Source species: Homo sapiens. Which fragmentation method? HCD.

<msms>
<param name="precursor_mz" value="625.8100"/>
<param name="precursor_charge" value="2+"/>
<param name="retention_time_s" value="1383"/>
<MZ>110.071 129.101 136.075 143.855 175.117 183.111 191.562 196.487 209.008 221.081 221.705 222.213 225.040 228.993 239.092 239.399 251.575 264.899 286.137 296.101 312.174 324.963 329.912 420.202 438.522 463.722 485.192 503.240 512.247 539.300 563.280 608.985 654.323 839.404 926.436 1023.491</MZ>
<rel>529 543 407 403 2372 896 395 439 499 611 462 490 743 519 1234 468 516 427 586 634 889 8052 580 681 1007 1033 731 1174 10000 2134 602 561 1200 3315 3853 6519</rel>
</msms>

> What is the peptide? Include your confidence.
GAVPSGQDNIHR [99%]

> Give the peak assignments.
175.117: y1 +R | 312.174: y2 +H | 539.300: y4 +NI | 654.323: y5 +D | 839.404: y7 +GQ | 420.202: y7^2+ | 926.436: y8 +S | 463.722: y8^2+ | 1023.491: y9 +P | 512.247: y9^2+ | 503.240: y9-18^2+ | 485.192: int(PSGQD) | 110.071: imm. H

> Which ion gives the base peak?
The peak at m/z 512.247 is the ion y9^2+, which here means the last 9 residues (PSGQDNIHR), charge 2+.

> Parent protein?
AP-3 complex subunit beta-1 (AP3B1, O00203), residues 1033 to 1044.

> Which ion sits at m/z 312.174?
m/z 312.174 is due to y2, that is, the last 2 residues (HR), charge 1+.

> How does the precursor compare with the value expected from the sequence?
The theoretical m/z is 625.8154, which gives an error of -8.7 ppm.